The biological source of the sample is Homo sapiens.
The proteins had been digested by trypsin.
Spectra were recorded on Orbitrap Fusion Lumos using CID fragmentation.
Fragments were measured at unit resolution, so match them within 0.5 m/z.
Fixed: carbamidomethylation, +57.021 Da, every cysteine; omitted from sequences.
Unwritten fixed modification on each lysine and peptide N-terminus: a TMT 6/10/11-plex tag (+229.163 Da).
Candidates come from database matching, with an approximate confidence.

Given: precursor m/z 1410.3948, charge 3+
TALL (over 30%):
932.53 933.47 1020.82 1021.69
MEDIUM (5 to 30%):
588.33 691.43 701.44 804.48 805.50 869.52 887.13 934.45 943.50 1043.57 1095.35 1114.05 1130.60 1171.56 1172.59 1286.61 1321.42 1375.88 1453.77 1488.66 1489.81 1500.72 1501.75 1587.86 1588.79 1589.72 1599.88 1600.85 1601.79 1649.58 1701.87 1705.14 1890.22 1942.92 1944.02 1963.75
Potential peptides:
- STCLLQPTSSALVN[Deamidated]ATEWPPFVVTLDEVELIHFER: 30%
Precursor neutral mass: 4228.163 Da
What each peak is: y4+ (588.33); b4+ (691.43); y5+ (701.44); b5+ (804.48); b5+ iso1 (805.50); b6+ (932.53); b6+ iso1 (933.47); y7+ (943.50); y17++ (1020.82); y18++ (1114.05); b8+ (1130.60); y9+ (1171.56); y10+ (1286.61); b11+ (1375.88); y12+ (1500.72); y12+ iso1 (1501.75); b13+ (1587.86); y13+ (1599.88); y28++ (1600.85); y29++ (1649.58); y30-NH3++ (1705.14); b32++ (1890.22); y16+ (1942.92); b33++ (1963.75)